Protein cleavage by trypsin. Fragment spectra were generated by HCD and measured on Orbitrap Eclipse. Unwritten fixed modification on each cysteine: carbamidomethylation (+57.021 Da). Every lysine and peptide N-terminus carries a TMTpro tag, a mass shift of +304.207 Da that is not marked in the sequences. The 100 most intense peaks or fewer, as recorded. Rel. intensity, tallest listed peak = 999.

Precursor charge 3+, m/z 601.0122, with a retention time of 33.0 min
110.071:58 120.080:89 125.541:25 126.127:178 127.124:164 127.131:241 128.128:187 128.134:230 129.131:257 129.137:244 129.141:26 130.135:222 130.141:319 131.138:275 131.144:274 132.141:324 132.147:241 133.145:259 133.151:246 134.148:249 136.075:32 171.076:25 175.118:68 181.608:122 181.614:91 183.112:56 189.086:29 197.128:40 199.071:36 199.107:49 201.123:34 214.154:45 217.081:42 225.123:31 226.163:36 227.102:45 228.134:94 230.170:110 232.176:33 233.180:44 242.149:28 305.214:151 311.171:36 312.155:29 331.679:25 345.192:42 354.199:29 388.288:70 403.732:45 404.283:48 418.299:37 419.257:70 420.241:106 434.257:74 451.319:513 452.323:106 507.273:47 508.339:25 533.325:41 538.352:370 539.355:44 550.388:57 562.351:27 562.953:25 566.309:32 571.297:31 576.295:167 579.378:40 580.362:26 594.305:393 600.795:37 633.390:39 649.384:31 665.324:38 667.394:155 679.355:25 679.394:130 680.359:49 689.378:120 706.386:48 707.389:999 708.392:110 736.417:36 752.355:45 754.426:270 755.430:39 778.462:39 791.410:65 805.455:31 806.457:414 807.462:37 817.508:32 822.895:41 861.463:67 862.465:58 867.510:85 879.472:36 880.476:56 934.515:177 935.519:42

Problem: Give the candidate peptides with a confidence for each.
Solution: DSSLVQLSESK [99%]

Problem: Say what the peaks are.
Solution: 126.13 reporter | 127.12 reporter | 127.13 reporter | 128.13 reporter | 128.13 reporter | 129.13 reporter | 129.14 reporter | 129.14 reporter | 130.14 reporter | 130.14 reporter | 131.14 reporter | 131.14 reporter | 132.14 reporter | 132.15 reporter | 133.15 reporter | 133.15 reporter | 134.15 reporter | 183.11 internal SL-H2O | 189.09 internal SE-CO | 199.07 internal SE-H2O | 201.12 internal SL | 214.15 internal QL-CO | 217.08 internal SE | 226.16 y1^2 | 228.13 internal VQ | 242.15 internal QL | 305.21 cleaved tag | 420.24 b1 | 434.26 y5^2 | 451.32 y1 | 452.32 y1 M+1 | 507.27 b2 | 538.35 y2 | 539.36 y2 M+1 | 566.31 a3 | 576.30 b3-H2O | 594.31 b3 | 649.38 y3-H2O | 667.39 y3 | 679.39 a4 | 689.38 b4-H2O | 707.39 b4 | 708.39 b4 M+1 | 736.42 y4-H2O | 754.43 y4 | 755.43 y4 M+1 | 778.46 a5 | 806.46 b5 | 807.46 b5 M+1 | 867.51 y5 | 934.52 b6 | 935.52 b6 M+1

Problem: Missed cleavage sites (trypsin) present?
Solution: There are none.

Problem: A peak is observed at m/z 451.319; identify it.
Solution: Identity of m/z 451.319: y1 - the last residue (K), charge 1+.

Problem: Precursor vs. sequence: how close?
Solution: Computed m/z 601.0115, giving +1.2 ppm error.